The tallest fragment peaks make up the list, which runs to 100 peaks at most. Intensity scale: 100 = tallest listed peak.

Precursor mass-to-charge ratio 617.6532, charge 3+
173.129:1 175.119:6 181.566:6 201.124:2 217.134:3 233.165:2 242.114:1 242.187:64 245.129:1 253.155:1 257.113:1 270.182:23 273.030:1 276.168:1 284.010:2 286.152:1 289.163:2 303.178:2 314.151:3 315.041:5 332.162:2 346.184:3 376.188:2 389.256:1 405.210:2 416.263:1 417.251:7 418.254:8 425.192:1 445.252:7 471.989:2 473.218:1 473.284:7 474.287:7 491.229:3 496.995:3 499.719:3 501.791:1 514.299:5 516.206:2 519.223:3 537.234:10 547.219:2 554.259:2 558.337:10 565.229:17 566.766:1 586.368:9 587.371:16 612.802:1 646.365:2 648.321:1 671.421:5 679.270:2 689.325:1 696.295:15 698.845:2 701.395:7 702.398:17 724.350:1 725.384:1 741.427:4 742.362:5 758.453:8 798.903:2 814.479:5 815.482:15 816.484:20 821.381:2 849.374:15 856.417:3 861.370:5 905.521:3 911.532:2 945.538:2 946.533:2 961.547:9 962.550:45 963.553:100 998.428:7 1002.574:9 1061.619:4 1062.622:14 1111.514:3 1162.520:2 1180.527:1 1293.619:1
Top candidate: DREDYK[Acetyl]PFSIIVGNR
Assignment confidence: 0.90
Runners-up: none in contention
Modifications: acetylation on K6
Precursor error: +3.0 ppm
Explained intensity: 14%
Bond coverage: 11 of 14
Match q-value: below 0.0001
Source protein: Helicase SEN1 (SEN1, Q00416)
Protein positions: 1174-1188
Species: Saccharomyces cerevisiae
Observed mass: 1849.938 Da
Order taken from the database: D1-D4
Annotation: [(849.37, "b6"), (558.34, "y5"), (1002.57, "y9"), (758.45, "y7"), (445.25, "y4"), (175.12, "y1"), (671.42, "y6"), (741.43, "y7-NH3"), (346.18, "y3"), (905.52, "y8"), (821.38, "a6"), (516.21, "b4"), (679.27, "b5"), (289.16, "y2"), (1162.52, "b9-H2O"), (425.19, "b6²⁺"), (1293.62, "b10"), (1180.53, "b9"), (501.79, "y9²⁺")]

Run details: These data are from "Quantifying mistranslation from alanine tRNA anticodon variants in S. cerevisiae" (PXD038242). This one is from Saccharomyces cerevisiae. Conditions of this sample: material: cells; medium: medium lacking leucine and uracil. Proteins were subjected to digestion with trypsin. Instrument and fragmentation method: Orbitrap Eclipse, HCD.